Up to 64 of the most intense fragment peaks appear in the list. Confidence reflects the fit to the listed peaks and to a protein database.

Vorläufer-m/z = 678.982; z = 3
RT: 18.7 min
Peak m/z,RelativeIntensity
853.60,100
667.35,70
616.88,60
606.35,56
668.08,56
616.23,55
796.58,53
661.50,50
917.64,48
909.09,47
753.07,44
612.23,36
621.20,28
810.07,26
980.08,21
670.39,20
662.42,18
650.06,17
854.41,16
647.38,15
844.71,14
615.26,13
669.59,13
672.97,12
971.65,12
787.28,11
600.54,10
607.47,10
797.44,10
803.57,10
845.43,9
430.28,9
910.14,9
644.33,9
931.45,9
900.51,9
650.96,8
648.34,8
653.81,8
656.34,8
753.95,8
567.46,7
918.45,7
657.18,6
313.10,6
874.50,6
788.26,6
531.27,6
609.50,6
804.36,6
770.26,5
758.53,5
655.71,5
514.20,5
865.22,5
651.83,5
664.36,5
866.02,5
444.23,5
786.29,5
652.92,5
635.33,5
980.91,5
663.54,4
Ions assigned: y4 = 430.28; y5 = 567.46; y6 = 668.08; y11^2+ = 616.23; y13^2+ = 753.07; y14^2+ = 796.58; y15^2+ = 853.60; y16^2+ = 917.64; y16^3+ = 612.23; b4 = 444.23; b5 = 531.27; b14^2+ = 803.57; b3-NH3 = 313.10; b5-NH3 = 514.20; b7-H2O = 786.29; b7-NH3 or y14-H2O^2+ = 787.28
Hits:
  SNQNSC(+57.02)LPSHELTHPGEK	0.99
Modifications: carbamidomethylation on C6 | Chemical formula: C83H131N27O31S | Theoretical neutral mass: 2033.9225 Da | Explained intensity: 39% | Neutral mass: 2033.924 Da

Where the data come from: Sample conditions: run type: standard; material: synthetic tryptic peptide pool. Acquired on Orbitrap Fusion ETD with CID. Low-resolution MS/MS; allow 0.5 m/z on fragment masses. The sample consists of synthetic peptides.